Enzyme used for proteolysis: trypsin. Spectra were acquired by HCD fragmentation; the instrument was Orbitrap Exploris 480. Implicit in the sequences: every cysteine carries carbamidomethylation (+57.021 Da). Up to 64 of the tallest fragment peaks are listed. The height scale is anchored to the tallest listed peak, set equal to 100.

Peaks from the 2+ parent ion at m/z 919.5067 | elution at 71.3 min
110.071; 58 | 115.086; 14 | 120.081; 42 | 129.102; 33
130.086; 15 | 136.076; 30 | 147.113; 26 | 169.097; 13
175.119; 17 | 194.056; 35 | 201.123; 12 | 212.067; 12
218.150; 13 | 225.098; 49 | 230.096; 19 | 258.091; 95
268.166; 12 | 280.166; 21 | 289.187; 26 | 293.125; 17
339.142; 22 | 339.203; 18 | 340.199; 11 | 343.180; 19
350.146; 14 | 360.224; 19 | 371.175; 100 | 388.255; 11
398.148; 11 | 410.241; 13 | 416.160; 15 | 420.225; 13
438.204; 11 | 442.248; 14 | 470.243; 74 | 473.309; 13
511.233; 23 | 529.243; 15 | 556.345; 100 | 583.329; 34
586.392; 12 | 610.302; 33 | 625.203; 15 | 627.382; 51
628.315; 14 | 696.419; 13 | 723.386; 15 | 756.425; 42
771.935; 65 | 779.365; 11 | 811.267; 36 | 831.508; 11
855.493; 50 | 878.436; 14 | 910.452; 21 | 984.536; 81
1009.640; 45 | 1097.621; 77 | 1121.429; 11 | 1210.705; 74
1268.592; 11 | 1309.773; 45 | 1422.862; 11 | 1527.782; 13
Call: SAPCIVLLEVEAPAVAAK (confidence 0.99)
Error: -1.7 ppm
Bond coverage: 13 of 17
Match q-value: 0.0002
Observed mass: 1836.999 Da
Residues whose order the peaks leave open: S1-C4, P13-A14
Peak assignments: 147.113 is y1 | 218.150 is y2 | 289.187 is y3 | 388.255 is y4 | 556.345 is y6 | 627.382 is y7 | 756.425 is y8 | 855.493 is y9 | 984.536 is y10 | 1097.621 is y11 | 1210.705 is y12 | 1309.773 is y13 | 1422.862 is y14 | 416.160 is b4 | 529.243 is b5 | 628.315 is b6 | 129.102 is y1-H2O | 130.086 is y1-NH3 | 201.123 is y2-NH3 | 398.148 is b4-H2O | 511.233 is b5-H2O | 610.302 is b6-H2O | 723.386 is b7-H2O | 169.097 is int AP | 230.096 is int PC-CO | 258.091 is int PC | 268.166 is int PAV | 339.203 is int APAV | 371.175 is int PCI | 410.241 is int PAVAA | 470.243 is int PCIV | 583.329 is int PCIVL